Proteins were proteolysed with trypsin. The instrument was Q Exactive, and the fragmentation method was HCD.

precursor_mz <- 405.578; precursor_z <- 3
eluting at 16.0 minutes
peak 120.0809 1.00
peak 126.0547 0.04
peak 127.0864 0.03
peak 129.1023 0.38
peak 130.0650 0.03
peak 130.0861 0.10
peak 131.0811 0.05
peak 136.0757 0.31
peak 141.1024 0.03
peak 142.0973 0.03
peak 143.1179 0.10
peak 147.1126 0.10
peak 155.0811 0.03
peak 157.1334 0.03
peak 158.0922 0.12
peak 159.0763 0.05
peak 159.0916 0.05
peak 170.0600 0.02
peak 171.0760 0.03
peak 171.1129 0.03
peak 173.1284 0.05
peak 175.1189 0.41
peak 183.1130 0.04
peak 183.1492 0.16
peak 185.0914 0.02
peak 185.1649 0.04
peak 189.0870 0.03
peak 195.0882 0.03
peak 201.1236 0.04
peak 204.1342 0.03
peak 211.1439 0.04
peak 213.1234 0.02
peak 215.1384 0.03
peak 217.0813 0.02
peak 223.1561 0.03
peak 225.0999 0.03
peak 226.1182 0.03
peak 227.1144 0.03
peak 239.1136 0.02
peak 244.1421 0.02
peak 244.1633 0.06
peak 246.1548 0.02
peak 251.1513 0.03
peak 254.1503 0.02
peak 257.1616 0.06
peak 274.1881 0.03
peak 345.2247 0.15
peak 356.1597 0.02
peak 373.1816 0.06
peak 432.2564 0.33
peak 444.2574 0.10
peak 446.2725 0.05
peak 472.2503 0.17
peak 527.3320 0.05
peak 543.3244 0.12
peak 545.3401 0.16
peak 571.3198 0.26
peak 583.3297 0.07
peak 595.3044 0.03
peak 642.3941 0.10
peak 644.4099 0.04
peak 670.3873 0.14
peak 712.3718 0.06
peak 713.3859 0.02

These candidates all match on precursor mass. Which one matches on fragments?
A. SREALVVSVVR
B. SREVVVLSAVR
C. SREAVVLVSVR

B: SREVVVLSAVR.

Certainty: almost certain
Assignments: 175.1189 -> y1; 432.2564 -> y4; 571.3198 -> b5; 472.2503 -> b4; 545.3401 -> y5; 345.2247 -> y3; 670.3873 -> b6; 543.3244 -> a5; 158.0922 -> y1-NH3; 444.2574 -> a4; 642.3941 -> a6; 257.1616 -> y2-NH3; 373.1816 -> b3; 527.3320 -> y5-H2O; 644.4099 -> y6; 227.1144 -> b2-NH3; 274.1881 -> y2; 356.1597 -> b3-NH3; 244.1421 -> b2